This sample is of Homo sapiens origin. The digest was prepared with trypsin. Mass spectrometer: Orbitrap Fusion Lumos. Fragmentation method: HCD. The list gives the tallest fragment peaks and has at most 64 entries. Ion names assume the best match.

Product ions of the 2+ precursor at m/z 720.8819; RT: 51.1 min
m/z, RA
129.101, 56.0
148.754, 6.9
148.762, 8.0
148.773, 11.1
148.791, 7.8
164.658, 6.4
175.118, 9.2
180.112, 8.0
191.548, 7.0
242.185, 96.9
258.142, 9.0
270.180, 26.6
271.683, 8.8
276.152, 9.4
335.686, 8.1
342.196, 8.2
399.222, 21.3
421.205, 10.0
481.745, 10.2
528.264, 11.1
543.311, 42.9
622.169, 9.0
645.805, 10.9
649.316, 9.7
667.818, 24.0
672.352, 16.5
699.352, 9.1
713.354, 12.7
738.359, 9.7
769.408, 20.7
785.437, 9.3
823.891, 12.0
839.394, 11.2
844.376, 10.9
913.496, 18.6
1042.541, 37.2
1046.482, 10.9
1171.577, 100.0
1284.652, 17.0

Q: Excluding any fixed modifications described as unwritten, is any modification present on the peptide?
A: Yes. What should be reported: carbamidomethylation on the N-terminus.

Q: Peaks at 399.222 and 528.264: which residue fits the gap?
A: Subtraction gives 129.042, which matches the residue mass of glutamate (E) (129.043).

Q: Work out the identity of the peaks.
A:
y2 276.152
y5 543.311
y6 672.352
y7 785.437
y8 913.496
y9 1042.541
y10 1171.577
y11 1284.652
b2 270.180
b3 399.222
b4 528.264
b6 769.408
y2-H2O 258.142
a1 129.101
a2 242.185

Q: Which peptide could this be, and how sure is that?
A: (cam)-VIEEQLEPAVEK
Reliability: 0.85

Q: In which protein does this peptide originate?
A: Leucine-rich PPR motif-containing protein, mitochondrial (LRPPRC, P42704), residues 1225 to 1236.

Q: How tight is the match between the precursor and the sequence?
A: The m/z should be 720.8827 in theory, so the error is -1.1 ppm.